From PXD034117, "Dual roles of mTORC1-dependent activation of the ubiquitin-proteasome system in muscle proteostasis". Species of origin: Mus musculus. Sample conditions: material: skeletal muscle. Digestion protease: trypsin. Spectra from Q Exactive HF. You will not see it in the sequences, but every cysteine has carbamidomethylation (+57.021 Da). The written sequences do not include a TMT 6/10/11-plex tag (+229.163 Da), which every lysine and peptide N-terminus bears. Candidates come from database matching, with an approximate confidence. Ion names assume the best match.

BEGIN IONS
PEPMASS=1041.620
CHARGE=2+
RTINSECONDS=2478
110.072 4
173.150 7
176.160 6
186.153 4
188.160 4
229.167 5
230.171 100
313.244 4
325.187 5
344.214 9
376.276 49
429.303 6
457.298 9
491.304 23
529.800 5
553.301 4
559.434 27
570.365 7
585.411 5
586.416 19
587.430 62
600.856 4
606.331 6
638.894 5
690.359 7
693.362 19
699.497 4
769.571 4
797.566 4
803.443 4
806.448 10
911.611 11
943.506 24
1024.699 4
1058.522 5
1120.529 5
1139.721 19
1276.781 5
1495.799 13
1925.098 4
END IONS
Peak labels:
376.28 → y1 +K
491.30 → y2 +D
606.33 → y3 +D
693.36 → y4 +S
806.45 → y5 +L
943.51 → y6 +H
1495.80 → y11
587.43 → b1 +K
797.57 → b3 +PL
911.61 → b4 +N
1024.70 → b5 +I
1139.72 → b6 +D
570.37 → b6^2
1276.78 → b7 +H
638.89 → b7^2
559.43 → a1
769.57 → a3
325.19 → int PLN
553.30 → int PLNID
690.36 → int PLNIDH
110.07 → imm H
230.17 → tag ion
ID: KPLNIDHLSDDK (prob. 99%)
Molecular formula: C84[13C]12H159N20[15N]3O27
Calculated monoisotopic mass: 2081.2089 Da
Protein's organism: Mus musculus
Observed mass: 2081.225 Da
Residues the ladder does not order: P2-L3